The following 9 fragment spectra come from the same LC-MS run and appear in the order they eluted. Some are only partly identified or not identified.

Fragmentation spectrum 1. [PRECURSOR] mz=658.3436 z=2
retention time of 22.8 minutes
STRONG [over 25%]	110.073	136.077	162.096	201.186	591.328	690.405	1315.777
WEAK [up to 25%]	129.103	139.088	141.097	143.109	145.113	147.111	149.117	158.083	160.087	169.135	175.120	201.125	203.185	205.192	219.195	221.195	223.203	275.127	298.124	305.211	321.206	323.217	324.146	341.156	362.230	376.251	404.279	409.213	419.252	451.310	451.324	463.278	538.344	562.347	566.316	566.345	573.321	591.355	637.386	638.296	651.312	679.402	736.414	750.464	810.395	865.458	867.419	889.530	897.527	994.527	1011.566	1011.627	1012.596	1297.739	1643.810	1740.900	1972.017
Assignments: no assignments
Peptide: unknown
Measured neutral mass: 1314.673 Da

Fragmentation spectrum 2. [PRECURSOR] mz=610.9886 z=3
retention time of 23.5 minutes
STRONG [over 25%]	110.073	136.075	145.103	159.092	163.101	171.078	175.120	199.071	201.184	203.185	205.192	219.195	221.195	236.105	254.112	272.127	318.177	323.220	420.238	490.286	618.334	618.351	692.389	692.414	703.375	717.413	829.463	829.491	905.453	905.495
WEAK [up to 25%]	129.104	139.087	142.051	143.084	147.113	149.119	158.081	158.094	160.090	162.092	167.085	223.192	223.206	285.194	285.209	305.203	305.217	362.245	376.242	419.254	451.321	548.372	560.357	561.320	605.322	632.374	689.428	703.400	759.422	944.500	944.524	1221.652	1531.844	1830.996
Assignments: no assignments
Peptide: unknown
Measured neutral mass: 1829.944 Da

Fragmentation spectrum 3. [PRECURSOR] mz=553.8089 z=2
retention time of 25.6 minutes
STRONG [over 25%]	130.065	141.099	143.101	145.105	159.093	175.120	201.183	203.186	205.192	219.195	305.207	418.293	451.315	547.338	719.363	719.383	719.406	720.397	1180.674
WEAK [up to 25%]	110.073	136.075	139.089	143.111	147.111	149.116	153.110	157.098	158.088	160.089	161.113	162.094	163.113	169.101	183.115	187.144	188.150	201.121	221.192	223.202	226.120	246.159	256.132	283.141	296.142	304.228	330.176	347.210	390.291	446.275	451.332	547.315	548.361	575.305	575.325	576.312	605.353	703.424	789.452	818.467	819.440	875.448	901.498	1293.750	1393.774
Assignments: no assignments
Peptide: unassigned
Measured neutral mass: 1105.603 Da

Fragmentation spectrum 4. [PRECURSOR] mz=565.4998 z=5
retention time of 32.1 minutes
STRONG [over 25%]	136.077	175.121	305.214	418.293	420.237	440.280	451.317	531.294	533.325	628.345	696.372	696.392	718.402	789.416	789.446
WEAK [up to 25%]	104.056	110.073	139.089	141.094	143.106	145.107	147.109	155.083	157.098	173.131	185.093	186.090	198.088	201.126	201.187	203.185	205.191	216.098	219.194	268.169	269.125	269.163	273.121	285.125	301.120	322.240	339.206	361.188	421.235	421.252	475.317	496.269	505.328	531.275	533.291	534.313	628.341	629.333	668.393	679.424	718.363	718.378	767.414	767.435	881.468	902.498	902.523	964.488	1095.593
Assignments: no assignments
Peptide: no reliable match
Measured neutral mass: 2822.463 Da

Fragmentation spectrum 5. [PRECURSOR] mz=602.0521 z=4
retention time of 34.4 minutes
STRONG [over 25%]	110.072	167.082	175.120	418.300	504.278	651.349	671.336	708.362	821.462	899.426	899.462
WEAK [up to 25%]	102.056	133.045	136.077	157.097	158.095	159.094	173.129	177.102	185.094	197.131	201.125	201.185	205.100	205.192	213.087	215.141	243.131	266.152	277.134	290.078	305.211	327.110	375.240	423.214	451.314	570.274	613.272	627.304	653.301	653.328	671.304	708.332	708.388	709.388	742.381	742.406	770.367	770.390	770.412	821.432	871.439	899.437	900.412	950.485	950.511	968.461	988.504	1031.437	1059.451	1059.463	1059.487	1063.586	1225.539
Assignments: no assignments
Peptide: unassigned
Measured neutral mass: 2404.179 Da

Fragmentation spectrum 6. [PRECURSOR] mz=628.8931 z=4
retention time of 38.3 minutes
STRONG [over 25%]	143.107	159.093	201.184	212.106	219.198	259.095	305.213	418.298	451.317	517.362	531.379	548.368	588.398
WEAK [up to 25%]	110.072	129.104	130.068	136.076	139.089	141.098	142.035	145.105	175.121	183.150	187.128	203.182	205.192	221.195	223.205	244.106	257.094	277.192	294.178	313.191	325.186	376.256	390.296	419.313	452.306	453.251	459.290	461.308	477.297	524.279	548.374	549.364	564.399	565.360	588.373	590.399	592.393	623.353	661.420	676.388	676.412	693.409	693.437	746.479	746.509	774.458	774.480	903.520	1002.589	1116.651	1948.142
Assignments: no assignments
Peptide: unassigned
Measured neutral mass: 2511.543 Da

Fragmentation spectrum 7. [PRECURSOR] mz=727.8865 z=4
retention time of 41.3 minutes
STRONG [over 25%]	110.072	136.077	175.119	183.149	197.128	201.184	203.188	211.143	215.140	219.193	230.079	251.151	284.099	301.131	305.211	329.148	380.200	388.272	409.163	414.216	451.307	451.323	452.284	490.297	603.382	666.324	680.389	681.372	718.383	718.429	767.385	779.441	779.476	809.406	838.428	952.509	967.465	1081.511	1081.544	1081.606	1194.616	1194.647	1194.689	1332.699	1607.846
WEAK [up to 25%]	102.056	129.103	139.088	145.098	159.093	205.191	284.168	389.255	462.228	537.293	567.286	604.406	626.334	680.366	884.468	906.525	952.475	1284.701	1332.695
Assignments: no assignments
Peptide: none found
Measured neutral mass: 2907.517 Da

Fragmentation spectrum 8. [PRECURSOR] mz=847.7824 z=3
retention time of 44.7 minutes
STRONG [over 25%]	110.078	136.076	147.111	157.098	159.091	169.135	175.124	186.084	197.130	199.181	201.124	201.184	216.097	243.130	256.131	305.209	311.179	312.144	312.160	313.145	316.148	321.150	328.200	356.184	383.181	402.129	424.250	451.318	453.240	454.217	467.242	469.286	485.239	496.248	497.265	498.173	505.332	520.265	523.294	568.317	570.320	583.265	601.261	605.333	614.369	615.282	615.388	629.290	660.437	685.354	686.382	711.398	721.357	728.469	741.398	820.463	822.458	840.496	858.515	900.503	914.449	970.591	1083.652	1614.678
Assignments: no assignments
Peptide: not identified
Measured neutral mass: 2540.325 Da

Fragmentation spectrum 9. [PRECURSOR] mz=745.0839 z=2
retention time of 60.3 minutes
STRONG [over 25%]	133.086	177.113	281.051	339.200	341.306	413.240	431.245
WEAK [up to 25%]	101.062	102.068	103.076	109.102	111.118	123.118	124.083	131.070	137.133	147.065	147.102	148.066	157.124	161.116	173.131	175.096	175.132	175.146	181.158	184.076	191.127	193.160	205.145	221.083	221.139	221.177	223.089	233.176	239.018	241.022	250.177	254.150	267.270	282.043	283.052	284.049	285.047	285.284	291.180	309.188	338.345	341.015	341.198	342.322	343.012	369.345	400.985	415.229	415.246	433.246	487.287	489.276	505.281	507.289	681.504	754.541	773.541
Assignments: no assignments
Peptide: unknown
Measured neutral mass: 1488.153 Da

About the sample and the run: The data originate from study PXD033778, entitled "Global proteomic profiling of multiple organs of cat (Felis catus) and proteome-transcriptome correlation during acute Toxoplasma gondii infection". Origin (species): Felis catus. Conditions of this sample: time: 7 days post-infection. Digestion was done with trypsin. Acquisition instrument: TripleTOF 5600.